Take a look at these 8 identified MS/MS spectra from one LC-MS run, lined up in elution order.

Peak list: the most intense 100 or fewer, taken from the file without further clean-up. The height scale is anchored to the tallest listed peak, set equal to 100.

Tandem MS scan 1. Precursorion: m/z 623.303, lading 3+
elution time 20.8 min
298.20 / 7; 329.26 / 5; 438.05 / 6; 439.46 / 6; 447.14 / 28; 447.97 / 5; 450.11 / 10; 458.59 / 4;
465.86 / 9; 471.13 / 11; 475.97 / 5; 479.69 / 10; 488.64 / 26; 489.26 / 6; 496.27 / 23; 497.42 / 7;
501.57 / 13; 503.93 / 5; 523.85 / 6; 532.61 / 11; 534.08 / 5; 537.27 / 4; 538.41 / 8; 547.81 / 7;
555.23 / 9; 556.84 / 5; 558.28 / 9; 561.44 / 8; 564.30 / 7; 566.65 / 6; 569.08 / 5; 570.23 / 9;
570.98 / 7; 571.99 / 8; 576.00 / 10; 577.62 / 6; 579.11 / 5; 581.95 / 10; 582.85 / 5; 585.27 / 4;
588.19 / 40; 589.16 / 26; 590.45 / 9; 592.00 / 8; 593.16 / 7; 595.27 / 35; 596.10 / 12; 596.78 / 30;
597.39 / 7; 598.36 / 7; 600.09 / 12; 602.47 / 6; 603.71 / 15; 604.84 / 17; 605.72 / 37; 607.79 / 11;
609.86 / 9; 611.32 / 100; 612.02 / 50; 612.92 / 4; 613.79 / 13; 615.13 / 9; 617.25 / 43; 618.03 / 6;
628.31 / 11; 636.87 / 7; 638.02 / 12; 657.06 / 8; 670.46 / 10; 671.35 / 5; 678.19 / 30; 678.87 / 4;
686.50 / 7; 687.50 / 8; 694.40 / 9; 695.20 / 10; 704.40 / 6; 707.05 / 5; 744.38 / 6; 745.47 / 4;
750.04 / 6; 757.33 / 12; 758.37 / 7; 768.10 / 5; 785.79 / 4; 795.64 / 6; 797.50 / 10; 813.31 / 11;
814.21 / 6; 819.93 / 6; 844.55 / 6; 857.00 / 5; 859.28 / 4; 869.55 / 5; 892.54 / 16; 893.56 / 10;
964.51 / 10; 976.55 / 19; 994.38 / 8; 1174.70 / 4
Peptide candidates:
1. YHASSGTTGNPTVVGYTR - 99%
Peak annotations: 496.27 (y4), 595.27 (y5), 694.40 (y6), 892.54 (y8), 503.93 (y9++), 532.61 (y10++), 704.40 (b7), 976.55 (b10), 488.64 (b10++), 537.27 (b11++), 1174.70 (b12), 588.19 (b12++), 585.27 (b6-H2O), 628.31 (b13-H2O++), 617.25 (p-H2O+++), 497.42 (y4 M+1), 596.10 (y5 M+1), 893.56 (y8 M+1)

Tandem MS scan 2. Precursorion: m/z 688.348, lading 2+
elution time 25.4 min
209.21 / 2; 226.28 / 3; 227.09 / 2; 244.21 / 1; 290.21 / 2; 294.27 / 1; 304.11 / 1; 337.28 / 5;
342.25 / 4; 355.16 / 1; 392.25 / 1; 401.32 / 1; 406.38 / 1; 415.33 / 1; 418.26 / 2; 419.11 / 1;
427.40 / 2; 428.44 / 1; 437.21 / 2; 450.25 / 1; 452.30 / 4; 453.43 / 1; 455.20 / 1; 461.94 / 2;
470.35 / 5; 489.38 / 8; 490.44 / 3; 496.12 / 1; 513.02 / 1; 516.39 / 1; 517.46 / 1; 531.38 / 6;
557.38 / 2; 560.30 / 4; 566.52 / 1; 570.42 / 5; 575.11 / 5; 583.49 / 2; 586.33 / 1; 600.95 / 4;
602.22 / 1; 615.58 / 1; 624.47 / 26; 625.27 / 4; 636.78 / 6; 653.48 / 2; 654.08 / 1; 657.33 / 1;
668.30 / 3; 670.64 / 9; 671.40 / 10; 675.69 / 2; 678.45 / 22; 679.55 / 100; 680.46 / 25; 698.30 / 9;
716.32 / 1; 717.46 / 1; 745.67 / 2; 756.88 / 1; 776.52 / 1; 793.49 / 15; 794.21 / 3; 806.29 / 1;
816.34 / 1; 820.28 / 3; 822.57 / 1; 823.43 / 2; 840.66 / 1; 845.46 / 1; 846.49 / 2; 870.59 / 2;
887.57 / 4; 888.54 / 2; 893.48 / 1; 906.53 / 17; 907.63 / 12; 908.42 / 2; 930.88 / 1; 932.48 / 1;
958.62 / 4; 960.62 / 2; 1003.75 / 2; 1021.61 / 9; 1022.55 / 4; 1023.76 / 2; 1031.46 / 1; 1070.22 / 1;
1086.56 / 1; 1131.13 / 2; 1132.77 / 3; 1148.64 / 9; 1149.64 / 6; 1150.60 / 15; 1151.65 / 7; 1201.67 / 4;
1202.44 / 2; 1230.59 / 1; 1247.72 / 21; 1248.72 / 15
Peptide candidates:
1. KPEDIDFLNER - 99%
Peak annotations: 531.38 (y4), 678.45 (y5), 793.49 (y6), 906.53 (y7), 1021.61 (y8), 1150.60 (y9), 1247.72 (y10), 624.47 (y10++), 226.28 (b2), 470.35 (b4), 698.30 (b6), 958.62 (b8), 1201.67 (b10), 337.28 (b3-H2O), 452.30 (b4-H2O), 679.55 (p-H2O++), 453.43 (b4-H2O M+1), 907.63 (y7 M+1), 1022.55 (y8 M+1), 1151.65 (y9 M+1), 1248.72 (y10 M+1)

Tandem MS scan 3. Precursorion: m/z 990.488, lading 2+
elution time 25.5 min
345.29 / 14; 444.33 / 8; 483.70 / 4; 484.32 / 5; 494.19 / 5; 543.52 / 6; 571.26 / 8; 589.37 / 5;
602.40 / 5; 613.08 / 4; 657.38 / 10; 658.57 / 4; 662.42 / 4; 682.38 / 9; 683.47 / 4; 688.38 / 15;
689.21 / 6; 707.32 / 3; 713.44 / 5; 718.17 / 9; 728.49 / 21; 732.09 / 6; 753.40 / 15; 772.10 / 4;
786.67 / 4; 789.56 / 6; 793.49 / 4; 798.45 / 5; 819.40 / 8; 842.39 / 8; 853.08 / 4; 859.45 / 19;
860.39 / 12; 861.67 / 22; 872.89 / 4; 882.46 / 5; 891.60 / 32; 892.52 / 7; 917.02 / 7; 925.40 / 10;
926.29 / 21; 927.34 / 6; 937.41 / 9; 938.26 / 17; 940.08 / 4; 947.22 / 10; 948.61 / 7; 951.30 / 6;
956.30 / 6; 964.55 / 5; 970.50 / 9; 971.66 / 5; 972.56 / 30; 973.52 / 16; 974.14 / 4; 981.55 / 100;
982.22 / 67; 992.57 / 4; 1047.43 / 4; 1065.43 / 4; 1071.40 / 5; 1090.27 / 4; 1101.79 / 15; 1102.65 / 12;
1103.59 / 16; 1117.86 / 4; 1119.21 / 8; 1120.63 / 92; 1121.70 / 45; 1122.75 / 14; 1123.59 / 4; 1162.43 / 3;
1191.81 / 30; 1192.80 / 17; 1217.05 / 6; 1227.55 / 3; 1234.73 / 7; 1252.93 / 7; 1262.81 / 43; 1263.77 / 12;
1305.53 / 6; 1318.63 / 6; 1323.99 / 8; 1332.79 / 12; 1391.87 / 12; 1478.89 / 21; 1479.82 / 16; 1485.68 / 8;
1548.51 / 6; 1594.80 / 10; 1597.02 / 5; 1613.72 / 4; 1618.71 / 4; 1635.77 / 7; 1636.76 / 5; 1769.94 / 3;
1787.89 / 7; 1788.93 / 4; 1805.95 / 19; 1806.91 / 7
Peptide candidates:
1. EEKDSEAAQTYANVVAVR - 99%
Peak annotations: 345.29 (y3), 444.33 (y4), 543.52 (y5), 657.38 (y6), 728.49 (y7), 891.60 (y8), 992.57 (y9), 1120.63 (y10), 1191.81 (y11), 1262.81 (y12), 1391.87 (y13), 1478.89 (y14), 861.67 (y16++), 926.29 (y17++), 589.37 (b5), 789.56 (b7), 1635.77 (b15), 1805.95 (b17), 1103.59 (y10-NH3), 484.32 (b4-H2O), 571.26 (b5-H2O), 842.39 (b8-H2O), 970.50 (b9-H2O), 1234.73 (b11-H2O), 1618.71 (b15-NH3), 1787.89 (b17-H2O), 981.55 (p-H2O++), 658.57 (y6 M+1), 892.52 (y8 M+1), 971.66 (b9-H2O M+1), 1121.70 (y10 M+1), 1192.80 (y11 M+1), 1263.77 (y12 M+1), 1479.82 (y14 M+1), 1636.76 (b15 M+1), 1806.91 (b17 M+1)

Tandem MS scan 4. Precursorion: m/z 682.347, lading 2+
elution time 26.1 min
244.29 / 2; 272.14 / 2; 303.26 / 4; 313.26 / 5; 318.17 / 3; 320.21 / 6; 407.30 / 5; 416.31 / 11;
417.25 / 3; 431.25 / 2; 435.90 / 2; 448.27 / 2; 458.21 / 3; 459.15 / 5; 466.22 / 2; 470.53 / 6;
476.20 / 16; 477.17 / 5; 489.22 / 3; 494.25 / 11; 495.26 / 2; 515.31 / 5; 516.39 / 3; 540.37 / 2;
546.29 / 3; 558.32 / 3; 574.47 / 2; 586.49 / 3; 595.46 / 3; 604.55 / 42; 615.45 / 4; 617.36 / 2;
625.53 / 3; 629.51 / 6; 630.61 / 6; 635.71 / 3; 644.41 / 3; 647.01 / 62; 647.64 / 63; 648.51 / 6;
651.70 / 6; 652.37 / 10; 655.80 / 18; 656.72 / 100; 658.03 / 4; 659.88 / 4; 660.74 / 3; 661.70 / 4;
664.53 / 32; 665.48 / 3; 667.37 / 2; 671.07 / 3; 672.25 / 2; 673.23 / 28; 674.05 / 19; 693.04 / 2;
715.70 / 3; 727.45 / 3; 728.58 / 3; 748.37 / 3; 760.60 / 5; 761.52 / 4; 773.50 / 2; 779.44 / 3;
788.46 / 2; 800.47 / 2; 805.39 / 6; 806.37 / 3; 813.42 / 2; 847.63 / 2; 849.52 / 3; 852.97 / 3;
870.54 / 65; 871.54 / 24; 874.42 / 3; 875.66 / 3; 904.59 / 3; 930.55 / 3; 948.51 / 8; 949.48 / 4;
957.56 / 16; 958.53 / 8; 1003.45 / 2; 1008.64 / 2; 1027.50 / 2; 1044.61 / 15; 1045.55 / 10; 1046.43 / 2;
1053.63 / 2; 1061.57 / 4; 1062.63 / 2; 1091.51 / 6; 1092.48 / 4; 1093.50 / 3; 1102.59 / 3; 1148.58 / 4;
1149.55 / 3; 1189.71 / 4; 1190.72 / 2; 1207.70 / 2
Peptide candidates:
1. GVYSSPEEVLQR - 99%
Peak annotations: 303.26 (y2), 416.31 (y3), 515.31 (y4), 644.41 (y5), 773.50 (y6), 870.54 (y7), 957.56 (y8), 1044.61 (y9), 1207.70 (y10), 604.55 (y10++), 320.21 (b3), 407.30 (b4), 494.25 (b5), 849.52 (b8), 948.51 (b9), 1061.57 (b10), 476.20 (b5-H2O), 930.55 (b9-H2O), 673.23 (p-H2O++), 417.25 (y3 M+1), 477.17 (b5-H2O M+1), 495.26 (b5 M+1), 871.54 (y7 M+1), 949.48 (b9 M+1), 958.53 (y8 M+1), 1045.55 (y9 M+1), 1062.63 (b10 M+1)

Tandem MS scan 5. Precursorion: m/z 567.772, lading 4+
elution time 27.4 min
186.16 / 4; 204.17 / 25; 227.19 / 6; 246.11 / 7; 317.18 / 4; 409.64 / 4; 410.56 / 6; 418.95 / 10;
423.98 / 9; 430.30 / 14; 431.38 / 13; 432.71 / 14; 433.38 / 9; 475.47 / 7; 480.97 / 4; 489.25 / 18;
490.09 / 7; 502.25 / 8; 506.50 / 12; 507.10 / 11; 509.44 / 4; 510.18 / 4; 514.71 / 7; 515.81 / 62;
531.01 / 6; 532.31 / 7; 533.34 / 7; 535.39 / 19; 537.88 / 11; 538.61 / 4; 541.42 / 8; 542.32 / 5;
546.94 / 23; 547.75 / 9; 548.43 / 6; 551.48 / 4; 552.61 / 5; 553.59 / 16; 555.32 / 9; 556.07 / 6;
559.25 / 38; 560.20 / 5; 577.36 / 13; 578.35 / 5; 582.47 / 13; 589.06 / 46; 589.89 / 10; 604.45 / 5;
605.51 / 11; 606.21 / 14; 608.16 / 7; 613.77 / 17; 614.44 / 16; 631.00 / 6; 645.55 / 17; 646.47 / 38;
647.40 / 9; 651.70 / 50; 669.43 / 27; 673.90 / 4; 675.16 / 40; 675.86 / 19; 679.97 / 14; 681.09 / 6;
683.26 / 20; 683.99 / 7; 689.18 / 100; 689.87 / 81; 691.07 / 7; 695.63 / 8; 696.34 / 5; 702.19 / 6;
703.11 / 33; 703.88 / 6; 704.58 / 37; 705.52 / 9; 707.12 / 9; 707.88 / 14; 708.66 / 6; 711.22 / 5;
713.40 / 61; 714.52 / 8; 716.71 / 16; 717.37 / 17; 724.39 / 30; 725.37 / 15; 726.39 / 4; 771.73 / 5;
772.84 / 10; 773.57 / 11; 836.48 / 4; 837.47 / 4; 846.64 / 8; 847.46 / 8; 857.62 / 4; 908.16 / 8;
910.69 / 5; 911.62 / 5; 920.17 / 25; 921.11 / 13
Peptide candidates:
1. MNAHTATHLDAPFHFFPEGK - 99%
Peak annotations: 204.17 (y2), 430.30 (y4), 577.36 (y5), 724.39 (y6), 589.06 (y10++), 646.47 (y11++), 703.11 (y12++), 857.62 (y15++), 908.16 (y16++), 651.70 (y17+++), 675.16 (y18+++), 713.40 (y19+++), 246.11 (b2), 317.18 (b3), 555.32 (b5), 432.71 (b8++), 489.25 (b9++), 546.94 (b10++), 582.47 (b11++), 704.58 (b13++), 772.84 (b14++), 515.81 (b14+++), 920.17 (b16++), 689.18 (b18+++), 578.35 (y5 M+1), 725.37 (y6 M+1)

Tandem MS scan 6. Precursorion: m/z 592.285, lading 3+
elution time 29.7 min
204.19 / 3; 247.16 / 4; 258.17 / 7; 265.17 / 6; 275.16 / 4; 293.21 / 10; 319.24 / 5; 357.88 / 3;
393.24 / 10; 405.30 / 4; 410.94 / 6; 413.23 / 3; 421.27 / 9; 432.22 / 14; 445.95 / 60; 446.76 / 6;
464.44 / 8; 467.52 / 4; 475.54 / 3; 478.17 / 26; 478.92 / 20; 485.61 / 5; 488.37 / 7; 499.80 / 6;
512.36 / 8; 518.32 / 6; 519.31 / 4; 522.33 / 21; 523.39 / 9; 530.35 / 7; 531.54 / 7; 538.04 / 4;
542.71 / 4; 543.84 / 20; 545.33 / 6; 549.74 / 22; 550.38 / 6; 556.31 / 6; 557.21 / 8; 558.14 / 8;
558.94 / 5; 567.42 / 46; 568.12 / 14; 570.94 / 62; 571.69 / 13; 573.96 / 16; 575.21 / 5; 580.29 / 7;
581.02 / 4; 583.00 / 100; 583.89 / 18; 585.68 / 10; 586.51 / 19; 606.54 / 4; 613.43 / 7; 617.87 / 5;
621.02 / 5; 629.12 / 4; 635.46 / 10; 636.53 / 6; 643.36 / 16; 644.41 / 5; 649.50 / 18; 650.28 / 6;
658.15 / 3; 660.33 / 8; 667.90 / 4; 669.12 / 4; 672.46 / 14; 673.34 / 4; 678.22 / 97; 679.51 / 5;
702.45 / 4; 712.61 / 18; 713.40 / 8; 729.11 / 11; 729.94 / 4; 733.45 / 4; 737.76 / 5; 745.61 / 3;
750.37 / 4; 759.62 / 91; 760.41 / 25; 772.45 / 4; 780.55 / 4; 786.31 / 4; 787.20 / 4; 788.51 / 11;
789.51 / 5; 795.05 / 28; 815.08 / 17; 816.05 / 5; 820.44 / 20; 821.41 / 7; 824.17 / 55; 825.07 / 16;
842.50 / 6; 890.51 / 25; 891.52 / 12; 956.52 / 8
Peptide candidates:
1. GAEYGGAHVIC(cam)DLIDGK - 99%
Peak annotations: 204.19 (y2), 319.24 (y3), 432.22 (y4), 545.33 (y5), 660.33 (y6), 820.44 (y7), 585.68 (y10++), 649.50 (y12++), 678.22 (y13++), 759.62 (y14++), 824.17 (y15++), 258.17 (b3), 421.27 (b4), 842.50 (b9), 672.46 (b13++), 729.11 (b14++), 643.36 (y6-NH3), 478.17 (b5 or b10++), 815.08 (b16++ or y15-H2O++), 586.51 (p-H2O+++), 644.41 (y6-NH3 M+1), 821.41 (y7 M+1)

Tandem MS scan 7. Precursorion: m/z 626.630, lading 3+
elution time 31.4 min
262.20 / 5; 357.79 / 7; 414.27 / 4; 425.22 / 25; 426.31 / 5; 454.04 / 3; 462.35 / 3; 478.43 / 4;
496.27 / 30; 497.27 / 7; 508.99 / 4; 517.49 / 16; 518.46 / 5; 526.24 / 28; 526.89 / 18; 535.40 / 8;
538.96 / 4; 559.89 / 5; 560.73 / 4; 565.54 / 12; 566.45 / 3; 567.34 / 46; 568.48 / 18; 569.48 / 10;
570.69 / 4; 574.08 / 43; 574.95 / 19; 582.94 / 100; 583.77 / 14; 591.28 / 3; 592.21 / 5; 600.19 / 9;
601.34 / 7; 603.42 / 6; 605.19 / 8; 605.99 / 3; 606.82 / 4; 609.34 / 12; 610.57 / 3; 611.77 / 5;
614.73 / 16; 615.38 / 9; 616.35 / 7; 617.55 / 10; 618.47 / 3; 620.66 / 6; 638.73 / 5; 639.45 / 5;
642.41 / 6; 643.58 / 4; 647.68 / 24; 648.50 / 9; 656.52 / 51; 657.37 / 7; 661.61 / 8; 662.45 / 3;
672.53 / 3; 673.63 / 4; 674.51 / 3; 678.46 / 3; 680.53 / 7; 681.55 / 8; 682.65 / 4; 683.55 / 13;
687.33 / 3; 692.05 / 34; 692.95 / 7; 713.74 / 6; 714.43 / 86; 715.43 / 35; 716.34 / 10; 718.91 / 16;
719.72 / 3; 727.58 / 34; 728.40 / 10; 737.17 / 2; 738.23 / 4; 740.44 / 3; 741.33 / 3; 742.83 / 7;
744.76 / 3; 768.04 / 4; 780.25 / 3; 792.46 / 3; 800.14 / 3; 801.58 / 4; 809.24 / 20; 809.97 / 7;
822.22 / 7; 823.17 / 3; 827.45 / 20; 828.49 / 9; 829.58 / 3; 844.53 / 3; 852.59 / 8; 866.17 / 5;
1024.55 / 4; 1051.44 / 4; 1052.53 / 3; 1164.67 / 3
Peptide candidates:
1. EDHQDLANQLFAAYSR - 99%
Peak annotations: 262.20 (y2), 425.22 (y3), 496.27 (y4), 567.34 (y5), 714.43 (y6), 827.45 (y7), 535.40 (y9++), 738.23 (b6), 1051.44 (b9), 582.94 (b10++), 656.52 (b11++), 692.05 (b12++), 727.58 (b13++), 852.59 (b15++), 574.08 (b10-H2O++), 526.24 (b9++ or y9-H2O++), 426.31 (y3 M+1), 497.27 (y4 M+1), 568.48 (y5 M+1), 715.43 (y6 M+1), 828.49 (y7 M+1)

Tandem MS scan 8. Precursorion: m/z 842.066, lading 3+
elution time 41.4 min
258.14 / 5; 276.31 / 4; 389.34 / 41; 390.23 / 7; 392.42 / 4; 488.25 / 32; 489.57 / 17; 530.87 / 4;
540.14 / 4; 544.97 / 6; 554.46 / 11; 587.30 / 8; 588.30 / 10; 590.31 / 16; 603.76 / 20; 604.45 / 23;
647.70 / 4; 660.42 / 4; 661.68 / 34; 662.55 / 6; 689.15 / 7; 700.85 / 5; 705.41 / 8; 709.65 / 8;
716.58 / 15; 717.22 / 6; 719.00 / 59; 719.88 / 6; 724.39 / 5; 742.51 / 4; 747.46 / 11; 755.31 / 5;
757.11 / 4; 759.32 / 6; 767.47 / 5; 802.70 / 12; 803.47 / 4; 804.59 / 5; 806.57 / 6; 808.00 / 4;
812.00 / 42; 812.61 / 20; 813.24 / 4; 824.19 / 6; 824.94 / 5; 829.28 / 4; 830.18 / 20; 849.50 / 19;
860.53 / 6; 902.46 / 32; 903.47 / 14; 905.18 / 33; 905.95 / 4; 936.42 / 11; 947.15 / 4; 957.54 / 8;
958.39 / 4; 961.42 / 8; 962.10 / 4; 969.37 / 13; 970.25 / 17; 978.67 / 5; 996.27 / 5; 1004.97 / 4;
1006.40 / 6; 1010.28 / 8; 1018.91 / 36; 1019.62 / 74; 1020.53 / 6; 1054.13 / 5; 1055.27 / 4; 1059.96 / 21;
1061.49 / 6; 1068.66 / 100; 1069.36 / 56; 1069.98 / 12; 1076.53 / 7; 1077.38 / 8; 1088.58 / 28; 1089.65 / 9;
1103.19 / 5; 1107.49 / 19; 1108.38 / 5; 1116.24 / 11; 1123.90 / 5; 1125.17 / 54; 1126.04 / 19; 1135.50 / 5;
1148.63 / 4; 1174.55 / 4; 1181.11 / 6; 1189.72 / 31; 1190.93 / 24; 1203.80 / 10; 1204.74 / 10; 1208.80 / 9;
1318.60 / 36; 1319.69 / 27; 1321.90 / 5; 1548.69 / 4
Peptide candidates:
1. AQGHNVEIEEVDDGEWEVVIEK - 99%
Peak annotations: 389.34 (y3), 488.25 (y4), 587.30 (y5), 716.58 (y6), 902.46 (y7), 1088.58 (y9), 1318.60 (y11), 849.50 (b8), 489.57 (b9++), 1107.49 (b10), 554.46 (b10++), 603.76 (b11++), 661.68 (b12++), 719.00 (b13++), 747.46 (b14++), 812.00 (b15++), 905.18 (b16++), 969.37 (b17++), 1018.91 (b18++), 1068.66 (b19++), 1125.17 (b20++), 1189.72 (b21++), 258.14 (y2-H2O), 590.31 (b6-NH3), 961.42 (b9-NH3), 1116.24 (b20-H2O++), 1059.96 (b19-NH3++ or b19-H2O++), 390.23 (y3 M+1), 903.47 (y7 M+1), 1089.65 (y9 M+1), 1108.38 (b10 M+1), 1319.69 (y11 M+1)

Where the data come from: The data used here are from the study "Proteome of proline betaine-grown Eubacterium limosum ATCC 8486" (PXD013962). The specimen is from Eubacterium limosum. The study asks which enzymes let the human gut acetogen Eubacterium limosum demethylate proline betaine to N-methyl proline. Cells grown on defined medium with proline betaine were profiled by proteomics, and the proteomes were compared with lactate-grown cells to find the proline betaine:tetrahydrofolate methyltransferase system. Recorded for this sample: strain: ATCC 8486; material: cells; medium: defined medium with 50 mM proline betaine; treatment: growth substrate proline betaine. Proteins were cut into peptides with trypsin. These spectra were measured on Orbitrap Fusion. Fragment masses are of low resolution, good to about 0.5 m/z.